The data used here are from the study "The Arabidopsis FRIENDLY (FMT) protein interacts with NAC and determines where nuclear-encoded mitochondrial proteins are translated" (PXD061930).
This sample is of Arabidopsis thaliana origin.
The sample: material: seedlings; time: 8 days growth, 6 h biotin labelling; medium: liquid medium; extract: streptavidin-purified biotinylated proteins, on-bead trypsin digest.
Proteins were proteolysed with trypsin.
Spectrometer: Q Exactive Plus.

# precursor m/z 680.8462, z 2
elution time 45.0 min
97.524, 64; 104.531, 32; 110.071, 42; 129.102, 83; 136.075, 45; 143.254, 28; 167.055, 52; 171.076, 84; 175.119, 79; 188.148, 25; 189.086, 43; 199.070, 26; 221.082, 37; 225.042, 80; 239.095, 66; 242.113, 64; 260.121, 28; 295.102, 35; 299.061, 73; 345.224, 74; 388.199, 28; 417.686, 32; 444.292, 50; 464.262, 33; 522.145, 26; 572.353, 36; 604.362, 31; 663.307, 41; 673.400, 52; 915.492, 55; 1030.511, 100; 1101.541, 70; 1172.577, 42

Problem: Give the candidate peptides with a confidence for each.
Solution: STAADNQTQVGIR
Confidence: almost certain, 99%
Other possibilities: none

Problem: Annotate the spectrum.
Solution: 171.076 [b2-H2O]; 175.119 [y1]; 189.086 [b2]; 242.113 [b3-H2O]; 260.121 [b3]; 345.224 [y3]; 444.292 [y4]; 572.353 [y5]; 673.400 [y6]; 915.492 [y8]; 1030.511 [y9]

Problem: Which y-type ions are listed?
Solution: y1, y3, y4, y5, y6, y8 and y9.

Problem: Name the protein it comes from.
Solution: Heat shock 70 kDa protein 10, mitochondrial (HSP70-10, Q9LDZ0), residues 476 to 488; the same sequence is also encoded elsewhere (other genes: 4).

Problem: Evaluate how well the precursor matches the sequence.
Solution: Expected m/z 680.8444; deviation +2.6 ppm.